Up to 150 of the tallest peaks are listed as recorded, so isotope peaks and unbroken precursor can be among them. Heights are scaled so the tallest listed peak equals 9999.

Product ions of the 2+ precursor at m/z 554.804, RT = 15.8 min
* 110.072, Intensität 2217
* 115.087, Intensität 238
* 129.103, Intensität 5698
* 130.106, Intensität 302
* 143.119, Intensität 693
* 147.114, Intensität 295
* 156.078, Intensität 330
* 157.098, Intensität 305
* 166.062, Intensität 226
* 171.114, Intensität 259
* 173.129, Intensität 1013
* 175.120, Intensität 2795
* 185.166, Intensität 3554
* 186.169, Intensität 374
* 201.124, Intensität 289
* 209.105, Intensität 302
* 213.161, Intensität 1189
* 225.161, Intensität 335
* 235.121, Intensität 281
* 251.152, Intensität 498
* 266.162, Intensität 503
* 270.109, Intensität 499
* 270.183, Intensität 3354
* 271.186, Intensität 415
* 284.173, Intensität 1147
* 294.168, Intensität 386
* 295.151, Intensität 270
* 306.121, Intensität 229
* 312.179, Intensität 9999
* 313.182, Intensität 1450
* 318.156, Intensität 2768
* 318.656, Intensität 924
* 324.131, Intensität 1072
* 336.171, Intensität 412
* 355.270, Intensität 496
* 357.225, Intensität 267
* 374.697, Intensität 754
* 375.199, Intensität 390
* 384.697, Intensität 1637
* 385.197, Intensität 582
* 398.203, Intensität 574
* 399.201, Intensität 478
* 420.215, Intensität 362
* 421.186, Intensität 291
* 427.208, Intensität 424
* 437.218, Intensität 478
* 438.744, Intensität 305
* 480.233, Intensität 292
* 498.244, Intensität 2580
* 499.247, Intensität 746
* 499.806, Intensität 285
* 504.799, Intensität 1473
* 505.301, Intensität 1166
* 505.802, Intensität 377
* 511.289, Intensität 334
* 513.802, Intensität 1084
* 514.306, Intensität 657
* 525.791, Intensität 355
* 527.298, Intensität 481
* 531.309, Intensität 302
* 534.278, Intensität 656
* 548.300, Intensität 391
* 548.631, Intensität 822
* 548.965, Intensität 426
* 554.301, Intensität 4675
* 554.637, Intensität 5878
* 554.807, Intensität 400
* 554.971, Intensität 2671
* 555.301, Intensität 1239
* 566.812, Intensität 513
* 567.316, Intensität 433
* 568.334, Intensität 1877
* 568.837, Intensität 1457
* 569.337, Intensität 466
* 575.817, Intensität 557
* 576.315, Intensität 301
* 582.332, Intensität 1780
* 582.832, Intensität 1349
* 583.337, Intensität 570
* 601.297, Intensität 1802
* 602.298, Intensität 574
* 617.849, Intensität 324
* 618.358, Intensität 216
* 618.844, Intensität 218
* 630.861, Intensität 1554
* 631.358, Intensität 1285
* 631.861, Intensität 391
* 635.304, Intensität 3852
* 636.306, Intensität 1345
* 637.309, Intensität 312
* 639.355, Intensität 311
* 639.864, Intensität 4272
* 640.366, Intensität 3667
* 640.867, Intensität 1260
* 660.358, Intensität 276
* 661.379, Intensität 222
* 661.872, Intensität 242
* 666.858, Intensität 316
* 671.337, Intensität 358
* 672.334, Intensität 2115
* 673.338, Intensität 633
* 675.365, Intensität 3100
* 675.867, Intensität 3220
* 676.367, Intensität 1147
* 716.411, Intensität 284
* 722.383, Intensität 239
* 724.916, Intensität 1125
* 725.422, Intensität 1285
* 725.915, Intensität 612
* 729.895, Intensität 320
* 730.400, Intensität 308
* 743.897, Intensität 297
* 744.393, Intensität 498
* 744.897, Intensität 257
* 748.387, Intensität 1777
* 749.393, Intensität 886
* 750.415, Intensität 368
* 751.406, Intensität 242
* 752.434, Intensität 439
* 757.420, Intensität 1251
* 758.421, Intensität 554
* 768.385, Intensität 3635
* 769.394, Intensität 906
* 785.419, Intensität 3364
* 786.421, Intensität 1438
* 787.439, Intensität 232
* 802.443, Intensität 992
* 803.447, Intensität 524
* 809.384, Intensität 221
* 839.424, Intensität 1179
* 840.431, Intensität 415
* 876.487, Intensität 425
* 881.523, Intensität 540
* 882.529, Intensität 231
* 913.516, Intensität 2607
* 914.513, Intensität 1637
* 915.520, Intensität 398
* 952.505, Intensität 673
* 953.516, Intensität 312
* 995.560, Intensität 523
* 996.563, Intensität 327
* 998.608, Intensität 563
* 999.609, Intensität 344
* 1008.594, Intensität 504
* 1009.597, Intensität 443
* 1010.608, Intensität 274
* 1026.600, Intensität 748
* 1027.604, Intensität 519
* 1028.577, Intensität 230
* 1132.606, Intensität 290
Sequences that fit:
1. GVIAPHIMDR [0.99]
Mods: none; Backbone bonds with an ion: 7 of 9
Annotated peaks:
- imm H, 110.072
- a2, 129.103
- a2 iso1, 130.106
- b2, 157.098
- y1, 175.120
- b3, 270.183
- b3 iso1, 271.186
- y5 2+, 336.171
- y6 2+, 384.697
- y6 2+ iso1, 385.197
- y7 2+, 420.215
- y3, 421.186
- y4, 534.278
- prec 2+, 554.807
- y5, 671.337
- y6, 768.385
- y6 iso1, 769.394
- y7, 839.424
- y7 iso1, 840.431
- y8, 952.505
- y8 iso1, 953.516
Probably co-isolated: SLREDALKLHADHR (3+, m/z 554.30): b2 201.124, y2 312.179, b3 357.225, y3 427.208, y4 498.244, b5 601.297, y5 635.304, b6 672.334, y6 748.387, b7 785.419, y7 876.487, b8 913.516, b9 1026.600

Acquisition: Sample species: Acididesulfobacillus acetoxydans. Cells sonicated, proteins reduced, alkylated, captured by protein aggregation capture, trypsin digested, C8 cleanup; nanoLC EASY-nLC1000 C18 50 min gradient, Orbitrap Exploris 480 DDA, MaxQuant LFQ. The sample: strain: DSM 29876; material: cells; medium: anoxic basal medium with glycerol and yeast extract; time: mid-exponential phase; treatment: nitrate as electron acceptor (20 mM nitrate). Proteolytic enzyme: trypsin. Fragment spectra were generated by HCD and measured on Orbitrap Exploris 480.